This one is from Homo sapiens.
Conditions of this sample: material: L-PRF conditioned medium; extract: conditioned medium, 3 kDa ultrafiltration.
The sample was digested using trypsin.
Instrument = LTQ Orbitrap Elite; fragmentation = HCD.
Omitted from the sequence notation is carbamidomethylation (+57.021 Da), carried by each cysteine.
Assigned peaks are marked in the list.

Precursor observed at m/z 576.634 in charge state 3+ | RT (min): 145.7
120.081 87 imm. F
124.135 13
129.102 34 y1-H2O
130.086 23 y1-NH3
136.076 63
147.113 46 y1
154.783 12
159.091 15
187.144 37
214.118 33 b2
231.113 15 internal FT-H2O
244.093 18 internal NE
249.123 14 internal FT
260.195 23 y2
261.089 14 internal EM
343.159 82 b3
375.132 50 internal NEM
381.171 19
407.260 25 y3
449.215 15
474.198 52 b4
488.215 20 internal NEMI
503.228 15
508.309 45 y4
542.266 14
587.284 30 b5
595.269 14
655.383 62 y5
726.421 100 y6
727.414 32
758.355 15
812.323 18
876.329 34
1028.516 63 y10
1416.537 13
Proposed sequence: VNEMIIGGGMAFTFLK
Reliability: 99%
Modified residues: none
Share of listed intensity explained: 72%
Cleavages seen: 11 of 15
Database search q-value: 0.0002
Source protein: Phosphoglycerate kinase 1 (PGK1, P00558)
Residues: 231-246
Organism: Homo sapiens
Measured neutral mass: 1726.880 Da